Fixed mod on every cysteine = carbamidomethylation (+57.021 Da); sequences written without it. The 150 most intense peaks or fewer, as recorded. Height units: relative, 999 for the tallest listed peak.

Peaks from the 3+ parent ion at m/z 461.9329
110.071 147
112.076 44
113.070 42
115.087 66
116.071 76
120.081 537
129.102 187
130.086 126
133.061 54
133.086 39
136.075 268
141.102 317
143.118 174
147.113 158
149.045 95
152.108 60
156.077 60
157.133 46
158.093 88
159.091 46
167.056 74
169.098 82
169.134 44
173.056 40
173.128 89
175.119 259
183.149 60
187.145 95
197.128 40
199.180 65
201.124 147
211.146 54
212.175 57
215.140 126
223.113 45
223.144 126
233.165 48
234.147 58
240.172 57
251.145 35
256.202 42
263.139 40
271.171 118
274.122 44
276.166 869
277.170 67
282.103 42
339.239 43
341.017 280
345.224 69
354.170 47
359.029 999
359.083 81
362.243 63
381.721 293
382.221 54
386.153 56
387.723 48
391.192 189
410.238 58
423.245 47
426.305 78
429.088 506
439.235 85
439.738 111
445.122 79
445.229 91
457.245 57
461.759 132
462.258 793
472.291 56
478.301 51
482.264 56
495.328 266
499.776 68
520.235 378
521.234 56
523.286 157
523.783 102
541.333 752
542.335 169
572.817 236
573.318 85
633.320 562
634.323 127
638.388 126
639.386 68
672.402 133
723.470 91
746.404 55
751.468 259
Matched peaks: [(276.166, "y(2)"), (541.333, "b(5)"), (633.320, "y(5)"), (520.235, "y(4)"), (175.119, "y(1)"), (751.468, "b(7)"), (391.192, "y(3)"), (542.335, "b(5) isotope"), (634.323, "y(5) isotope"), (638.388, "b(6)"), (271.171, "b(5) 2+"), (723.470, "a(7)"), (158.093, "y(1)-NH3"), (426.305, "b(4)"), (639.386, "b(6) isotope"), (277.170, "y(2) isotope"), (521.234, "y(4) isotope"), (746.404, "y(6)"), (256.202, "b(2)")]
Matches:
1) IK(me)IGDPLLEDTR	0.85
Mods: methylation on K2 | Theoretical neutral mass: 1382.7769 Da | Intensity explained: 32% | Taxon: Homo sapiens | Measured neutral mass: 1382.777 Da | Order taken from the database: I1-K2, I3-G4

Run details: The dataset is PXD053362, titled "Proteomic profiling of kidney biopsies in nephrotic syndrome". The sample is from Homo sapiens. The sample: material: laser-microdissected kidney biopsy tissue (FFPE); clinical group: idiopathic nephrotic syndrome. Protease for the digest: trypsin. Instrument: Orbitrap Exploris 480 (fragmentation by HCD).